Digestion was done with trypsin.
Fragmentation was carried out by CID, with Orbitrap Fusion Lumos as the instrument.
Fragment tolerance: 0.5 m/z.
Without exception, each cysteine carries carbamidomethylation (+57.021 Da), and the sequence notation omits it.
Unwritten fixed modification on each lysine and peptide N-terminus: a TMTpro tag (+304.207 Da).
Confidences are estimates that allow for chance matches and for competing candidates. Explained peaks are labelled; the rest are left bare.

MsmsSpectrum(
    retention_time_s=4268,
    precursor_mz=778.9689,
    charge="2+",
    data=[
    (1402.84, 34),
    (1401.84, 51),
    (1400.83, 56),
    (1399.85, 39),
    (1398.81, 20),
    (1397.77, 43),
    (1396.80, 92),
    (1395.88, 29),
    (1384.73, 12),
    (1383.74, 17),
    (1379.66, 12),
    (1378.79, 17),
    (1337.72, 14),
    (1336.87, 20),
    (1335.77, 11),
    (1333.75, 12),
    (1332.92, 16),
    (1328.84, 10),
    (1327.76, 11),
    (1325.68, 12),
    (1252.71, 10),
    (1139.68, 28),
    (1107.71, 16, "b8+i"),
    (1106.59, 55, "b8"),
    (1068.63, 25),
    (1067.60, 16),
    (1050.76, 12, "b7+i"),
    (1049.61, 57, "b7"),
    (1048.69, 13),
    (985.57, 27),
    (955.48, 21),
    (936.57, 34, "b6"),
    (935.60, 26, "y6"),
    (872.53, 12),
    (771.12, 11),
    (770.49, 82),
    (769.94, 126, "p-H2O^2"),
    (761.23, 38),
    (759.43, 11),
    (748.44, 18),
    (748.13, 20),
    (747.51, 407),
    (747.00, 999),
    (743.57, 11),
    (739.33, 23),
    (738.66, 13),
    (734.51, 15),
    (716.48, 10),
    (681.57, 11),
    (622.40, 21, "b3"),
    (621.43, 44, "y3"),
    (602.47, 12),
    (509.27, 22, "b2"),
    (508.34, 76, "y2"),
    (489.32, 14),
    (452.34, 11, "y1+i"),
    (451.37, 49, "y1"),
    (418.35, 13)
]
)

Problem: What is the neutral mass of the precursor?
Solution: That works out to 1555.923 Da: (m/z − 1.00728) × 2.

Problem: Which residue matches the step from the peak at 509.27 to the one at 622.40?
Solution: The peaks are 113.13 apart, matching leucine or isoleucine (L/I) with residue mass 113.08.

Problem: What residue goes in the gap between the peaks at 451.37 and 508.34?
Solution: The difference is 56.97, which corresponds to glycine (G), residue mass 57.02.

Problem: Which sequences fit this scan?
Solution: GM[Oxidation]ISNLLGK [0.99]